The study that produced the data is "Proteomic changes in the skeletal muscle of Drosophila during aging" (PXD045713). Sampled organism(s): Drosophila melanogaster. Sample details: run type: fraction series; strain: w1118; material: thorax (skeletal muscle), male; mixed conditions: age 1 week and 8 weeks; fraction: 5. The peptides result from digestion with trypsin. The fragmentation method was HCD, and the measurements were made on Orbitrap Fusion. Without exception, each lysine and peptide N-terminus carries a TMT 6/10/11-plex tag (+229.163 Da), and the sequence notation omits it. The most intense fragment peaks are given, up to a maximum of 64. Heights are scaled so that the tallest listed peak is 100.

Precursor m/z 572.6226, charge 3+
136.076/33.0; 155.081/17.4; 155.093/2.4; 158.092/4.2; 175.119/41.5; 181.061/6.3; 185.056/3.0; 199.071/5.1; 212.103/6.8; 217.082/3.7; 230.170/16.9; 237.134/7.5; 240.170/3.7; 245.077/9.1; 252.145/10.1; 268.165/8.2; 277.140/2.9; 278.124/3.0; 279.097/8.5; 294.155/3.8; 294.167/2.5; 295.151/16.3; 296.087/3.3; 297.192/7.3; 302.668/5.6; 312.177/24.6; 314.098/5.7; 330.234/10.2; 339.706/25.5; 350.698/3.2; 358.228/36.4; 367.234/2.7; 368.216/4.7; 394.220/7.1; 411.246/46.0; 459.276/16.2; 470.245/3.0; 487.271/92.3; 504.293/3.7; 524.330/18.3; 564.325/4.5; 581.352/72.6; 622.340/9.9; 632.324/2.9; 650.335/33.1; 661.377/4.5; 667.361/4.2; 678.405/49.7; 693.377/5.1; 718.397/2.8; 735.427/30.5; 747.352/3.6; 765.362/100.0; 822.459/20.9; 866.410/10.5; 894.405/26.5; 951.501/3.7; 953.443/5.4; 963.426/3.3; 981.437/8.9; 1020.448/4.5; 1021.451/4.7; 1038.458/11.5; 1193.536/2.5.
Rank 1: QEYDESGPGIVHR
Conf.: near certain
Mods: only the fixed ones
Formula: C71[13C]4H115N20[15N]O25
Matched intensity: 92%
Bonds covered: 12 of 12
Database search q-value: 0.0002
Fragment matches: y1 (175.119); y2 (312.177); y3 (411.246); y4 (524.330); y5 (581.352); y6 (678.405); y6^2 (339.706); y7 (735.427); y7^2 (368.216); y8 (822.459); y9 (951.501); b1 (358.228); b2 (487.271); b3 (650.335); b4 (765.362); b5 (894.405); b6 (981.437); b7 (1038.458); y1-17 (158.092); y2-18 (294.167); y2-17 (295.151); y3-17 (394.220); y5-17 (564.325); y6-17 (661.377); y7-17 (718.397); b2-17 (470.245); b3-18 (632.324); b4-18 (747.352); b6-18 (963.426); b7-18 (1020.448); a1 (330.234); a2 (459.276); a3 (622.340); a5 (866.410); a6 (953.443); int(GP) (155.081); int(ES-18) (199.071); int(GPG) (212.103); int(ES) (217.082); int(VH) (237.134); int(DE) (245.077); int(PGI) (268.165); int(YD) (279.097); int(PGIV) (367.234); int(PGIVH) (504.293); immonium Y (136.076); intact tag (230.170); b7-18+i (1021.451)